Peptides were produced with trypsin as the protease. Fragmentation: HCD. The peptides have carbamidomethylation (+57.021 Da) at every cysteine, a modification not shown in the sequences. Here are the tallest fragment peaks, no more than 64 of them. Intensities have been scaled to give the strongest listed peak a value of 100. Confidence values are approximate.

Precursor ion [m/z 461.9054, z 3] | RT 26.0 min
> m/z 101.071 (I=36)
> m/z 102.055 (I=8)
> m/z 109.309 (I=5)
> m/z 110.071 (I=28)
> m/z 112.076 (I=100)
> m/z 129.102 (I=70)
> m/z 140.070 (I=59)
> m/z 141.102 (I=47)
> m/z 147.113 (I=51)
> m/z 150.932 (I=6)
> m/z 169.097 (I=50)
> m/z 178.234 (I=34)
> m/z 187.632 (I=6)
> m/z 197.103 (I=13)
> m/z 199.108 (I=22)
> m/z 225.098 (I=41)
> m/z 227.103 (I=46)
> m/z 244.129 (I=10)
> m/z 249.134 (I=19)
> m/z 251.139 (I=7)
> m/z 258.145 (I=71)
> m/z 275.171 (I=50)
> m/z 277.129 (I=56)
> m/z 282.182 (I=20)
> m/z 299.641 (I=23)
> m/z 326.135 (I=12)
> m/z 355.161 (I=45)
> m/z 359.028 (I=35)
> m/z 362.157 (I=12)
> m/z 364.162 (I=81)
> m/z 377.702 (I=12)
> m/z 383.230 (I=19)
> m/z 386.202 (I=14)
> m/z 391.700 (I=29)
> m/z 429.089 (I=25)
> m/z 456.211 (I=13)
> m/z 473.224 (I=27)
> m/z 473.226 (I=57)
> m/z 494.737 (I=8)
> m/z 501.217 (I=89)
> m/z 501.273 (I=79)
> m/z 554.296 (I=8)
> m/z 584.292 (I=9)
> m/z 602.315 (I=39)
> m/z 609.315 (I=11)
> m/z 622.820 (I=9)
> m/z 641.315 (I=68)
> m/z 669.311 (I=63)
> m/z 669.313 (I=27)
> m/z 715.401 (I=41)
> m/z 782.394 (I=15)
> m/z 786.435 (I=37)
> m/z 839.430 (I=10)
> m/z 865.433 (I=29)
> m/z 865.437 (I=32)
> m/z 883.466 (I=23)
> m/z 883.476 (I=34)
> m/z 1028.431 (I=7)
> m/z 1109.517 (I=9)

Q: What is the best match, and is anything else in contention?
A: (ac)-PHSHPALTPEQK 99%

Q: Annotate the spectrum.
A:
147.113  y1
275.171  y2
501.273  y4
251.139  y4++
602.315  y5
715.401  y6
786.435  y7
554.296  y10++
622.820  y11++
140.070  b1
277.129  b2
364.162  b3
501.217  b4
299.641  b5++
669.311  b6
782.394  b7
391.700  b7++
129.102  y1-H2O
258.145  y2-NH3
386.202  y3-H2O
865.433  b8-H2O
112.076  a1
249.134  a2
473.226  a4
641.315  a6
141.102  internal PA-CO
169.097  internal PA
197.103  internal HS-CO
199.108  internal TP
225.098  internal HS
227.103  internal PE
282.182  internal PAL
355.161  internal PEQ
362.157  internal HSH
383.230  internal PALT
456.211  internal TPEQ
101.071  Imm-Q
102.055  Imm-E
110.071  Imm-H

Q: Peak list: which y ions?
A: y1, y2, y4, y5, y6, y7, y10 and y11.

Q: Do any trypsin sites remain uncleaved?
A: No missed cleavages.

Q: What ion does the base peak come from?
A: m/z 112.076 is identified as a1, representing the first residue (P), charge 1+, minus CO.